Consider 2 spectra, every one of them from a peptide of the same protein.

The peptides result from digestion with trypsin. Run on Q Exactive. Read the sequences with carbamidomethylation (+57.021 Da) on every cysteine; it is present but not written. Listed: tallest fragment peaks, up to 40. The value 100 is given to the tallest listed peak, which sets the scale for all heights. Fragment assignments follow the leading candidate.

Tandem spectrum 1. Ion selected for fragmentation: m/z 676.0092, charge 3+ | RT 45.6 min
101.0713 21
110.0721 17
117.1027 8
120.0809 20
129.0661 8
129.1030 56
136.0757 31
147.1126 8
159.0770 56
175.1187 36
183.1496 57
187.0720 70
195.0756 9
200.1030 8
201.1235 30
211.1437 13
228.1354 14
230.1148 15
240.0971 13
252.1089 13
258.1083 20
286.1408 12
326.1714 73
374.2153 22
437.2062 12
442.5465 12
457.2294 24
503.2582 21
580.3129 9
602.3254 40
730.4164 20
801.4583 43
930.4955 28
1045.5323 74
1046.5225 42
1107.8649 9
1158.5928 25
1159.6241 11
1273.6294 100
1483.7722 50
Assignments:
1273.6294 y11
1045.5323 y9
326.1714 int PID
187.0720 b2
183.1496 int PI-CO
159.0770 a2
1483.7722 y13
801.4583 y7
602.3254 y5
175.1187 y1
930.4955 y8
1158.5928 y10
457.2294 int IDID
374.2153 y3
503.2582 y4
101.0713 imm(Q)
258.1083 int QE
730.4164 y6
230.1148 int QE-CO
228.1354 int VQ
240.0971 int QE-H2O
211.1437 int PI
286.1408 b3
200.1030 int AQ
Peptide call: DAVQEPIDIDEAKVEAQR
How sure: 0.99

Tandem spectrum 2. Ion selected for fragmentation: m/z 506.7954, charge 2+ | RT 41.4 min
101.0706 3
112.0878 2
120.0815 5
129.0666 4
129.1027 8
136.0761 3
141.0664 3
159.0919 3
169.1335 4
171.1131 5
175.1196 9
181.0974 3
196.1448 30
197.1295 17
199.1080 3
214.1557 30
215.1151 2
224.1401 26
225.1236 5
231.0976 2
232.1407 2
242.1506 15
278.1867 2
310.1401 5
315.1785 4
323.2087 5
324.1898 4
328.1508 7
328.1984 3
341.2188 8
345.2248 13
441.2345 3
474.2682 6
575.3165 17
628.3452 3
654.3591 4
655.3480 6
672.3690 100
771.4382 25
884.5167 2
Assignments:
672.3690 y6
214.1557 a2
224.1401 b2-H2O
771.4382 y7
575.3165 y5
197.1295 int VP
242.1506 b2
345.2248 y3
175.1196 y1
341.2188 b3
328.1508 int PTE
474.2682 y4
655.3480 y6-NH3
171.1131 int LG
310.1401 int PTE-H2O
323.2087 b3-H2O
225.1236 b2-NH3
169.1335 int VP-CO
324.1898 b3-NH3
654.3591 y6-H2O
441.2345 int PTEL
101.0706 a1
199.1080 int PT
181.0974 int PT-H2O
328.1984 y3-NH3
215.1151 y2-NH3
884.5167 y8
231.0976 int TE
112.0878 imm(R-NH3)
232.1407 y2
Peptide call: QLVPTELGR
How sure: 0.99

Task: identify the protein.
DNA topoisomerase 1 (topA, A0AAE6ISX4, Treponema phagedenis).

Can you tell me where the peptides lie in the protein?
DAVQEPIDIDEAKVEAQR (133-150), QLVPTELGR (508-516).

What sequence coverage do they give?
The coverage comes to 27 of 716 residues, or 4%.